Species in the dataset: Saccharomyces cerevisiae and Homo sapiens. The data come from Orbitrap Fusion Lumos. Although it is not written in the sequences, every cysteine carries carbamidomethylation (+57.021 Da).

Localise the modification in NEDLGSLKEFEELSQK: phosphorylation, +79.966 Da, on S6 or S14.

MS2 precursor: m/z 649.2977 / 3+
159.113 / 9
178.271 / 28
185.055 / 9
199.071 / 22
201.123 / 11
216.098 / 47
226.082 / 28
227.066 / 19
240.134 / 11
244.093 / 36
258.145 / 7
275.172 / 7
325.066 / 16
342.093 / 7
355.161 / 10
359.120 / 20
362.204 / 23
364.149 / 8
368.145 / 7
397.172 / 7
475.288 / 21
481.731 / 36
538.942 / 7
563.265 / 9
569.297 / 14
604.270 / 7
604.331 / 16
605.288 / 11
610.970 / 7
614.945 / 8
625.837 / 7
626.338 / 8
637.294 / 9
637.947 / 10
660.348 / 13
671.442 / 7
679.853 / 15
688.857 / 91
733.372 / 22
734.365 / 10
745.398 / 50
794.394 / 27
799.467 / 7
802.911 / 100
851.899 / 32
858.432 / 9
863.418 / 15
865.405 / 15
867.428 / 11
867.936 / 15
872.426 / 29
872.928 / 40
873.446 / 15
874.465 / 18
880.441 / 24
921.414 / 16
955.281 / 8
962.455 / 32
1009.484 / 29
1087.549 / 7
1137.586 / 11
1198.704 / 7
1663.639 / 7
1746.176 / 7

Ion(s) y3 at 362.204, y7 at 880.441 and y8 at 1009.484: match for S6, no match for S14. The modification is located at S6, i.e. NEDLGS(+79.97)LKEFEELSQK.

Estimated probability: 99%
What each peak is:
int(LS)	201.123
a2	216.098
b2-H2O	226.082
b2-NH3	227.066
b2	244.093
y2-NH3	258.145
y2	275.172
b3-NH3	342.093
b3	359.120
y3	362.204
y4	475.288
y9^2	569.297
y5	604.331
y10^2	625.837
y10^2 iso1	626.338
y11-H3PO4^2	660.348
y12-H3PO4^2	688.857
y6	733.372
y6 iso1	734.365
y13-H3PO4^2	745.398
y13^2	794.394
y14-H3PO4^2	802.911
y14^2	851.899
y7-NH3	863.418
y15-H3PO4^2	867.428
y15-H3PO4^2 iso1	867.936
y7	880.441
y8	1009.484
y9	1137.586